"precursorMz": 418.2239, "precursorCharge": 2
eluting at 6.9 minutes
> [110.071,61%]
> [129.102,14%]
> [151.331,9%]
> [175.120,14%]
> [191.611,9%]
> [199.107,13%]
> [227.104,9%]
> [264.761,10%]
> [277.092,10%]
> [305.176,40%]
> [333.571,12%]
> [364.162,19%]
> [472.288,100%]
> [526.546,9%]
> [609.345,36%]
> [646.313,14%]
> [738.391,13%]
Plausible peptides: {"PEHPVTR": "98%"}
Calculated monoisotopic mass: 834.4348 Da
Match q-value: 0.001
Organism: Eubacterium maltosivorans
Order not fixed by the main ion series: P4-T6
Fragment ions: y1+ 175.120, y4+ 472.288, y5+ 609.345, y5++ 305.176, y6+ 738.391, b2+ 227.104, b3+ 364.162, a2+ 199.107, Imm-H 110.071

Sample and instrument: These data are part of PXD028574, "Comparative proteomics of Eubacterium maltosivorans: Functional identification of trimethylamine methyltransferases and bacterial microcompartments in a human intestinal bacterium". Sample: Eubacterium maltosivorans. Sample conditions: material: cells; medium: basal medium with 2.5 g/L peptone and 2.5 g/L yeast extract; time: late exponential phase. Digestion was done with trypsin. Recorded with HCD fragmentation (instrument: Orbitrap Exploris 480).